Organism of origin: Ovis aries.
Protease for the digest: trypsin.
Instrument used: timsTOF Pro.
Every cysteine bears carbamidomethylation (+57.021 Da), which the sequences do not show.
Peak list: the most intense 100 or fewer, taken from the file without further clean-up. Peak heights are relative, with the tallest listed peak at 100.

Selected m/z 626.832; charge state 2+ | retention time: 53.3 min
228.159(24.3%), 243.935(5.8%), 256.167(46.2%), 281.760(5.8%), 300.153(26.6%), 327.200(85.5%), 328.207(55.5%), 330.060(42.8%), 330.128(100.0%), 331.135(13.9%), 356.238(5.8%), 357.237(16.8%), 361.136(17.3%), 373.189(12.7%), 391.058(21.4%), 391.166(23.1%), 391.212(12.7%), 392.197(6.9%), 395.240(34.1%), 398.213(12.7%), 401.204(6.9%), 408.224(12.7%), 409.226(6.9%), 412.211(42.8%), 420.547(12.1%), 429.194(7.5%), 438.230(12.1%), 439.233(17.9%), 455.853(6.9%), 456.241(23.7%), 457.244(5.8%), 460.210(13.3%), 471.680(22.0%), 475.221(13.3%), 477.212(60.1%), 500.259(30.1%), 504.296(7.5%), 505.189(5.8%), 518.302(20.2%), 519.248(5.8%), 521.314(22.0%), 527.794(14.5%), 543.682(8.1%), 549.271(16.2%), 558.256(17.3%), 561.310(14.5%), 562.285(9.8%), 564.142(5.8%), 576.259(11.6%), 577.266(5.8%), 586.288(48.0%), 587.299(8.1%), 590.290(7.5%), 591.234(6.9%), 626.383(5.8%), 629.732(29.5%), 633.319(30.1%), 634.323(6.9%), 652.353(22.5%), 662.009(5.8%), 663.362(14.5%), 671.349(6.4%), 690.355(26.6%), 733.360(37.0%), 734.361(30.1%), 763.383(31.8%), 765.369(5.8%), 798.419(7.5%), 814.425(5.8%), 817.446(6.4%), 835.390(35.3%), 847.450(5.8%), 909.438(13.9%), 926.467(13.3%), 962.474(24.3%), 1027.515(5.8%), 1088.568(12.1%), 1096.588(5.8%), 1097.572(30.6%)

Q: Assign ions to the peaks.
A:
- 408.224: y3 +KNF
- 521.314: y4 +L
- 926.467: y7 +EEF
- 1096.588: y9 +VA
- 256.167: b2 +[Carbamyl]-IV
- 327.200: b3 +A
- 456.241: b4 +E
- 909.438: y7-NH3
- 438.230: b4-H2O
- 409.226: y3 isotope
- 457.244: b4 isotope

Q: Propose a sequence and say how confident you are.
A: [Carbamyl]-IVAEEFLKNF (90%)

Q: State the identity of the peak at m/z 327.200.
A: It is b3 at m/z 327.200: the first 3 residues (IVA), charge 1+.

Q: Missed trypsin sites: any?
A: No cut occurred after K8, so the count is 1.

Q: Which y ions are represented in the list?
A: y3, y4, y7 and y9.

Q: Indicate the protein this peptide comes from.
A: Actin related protein 2/3 complex subunit 4 (ARPC4, A0AC11CUL6), residues 232 to 241.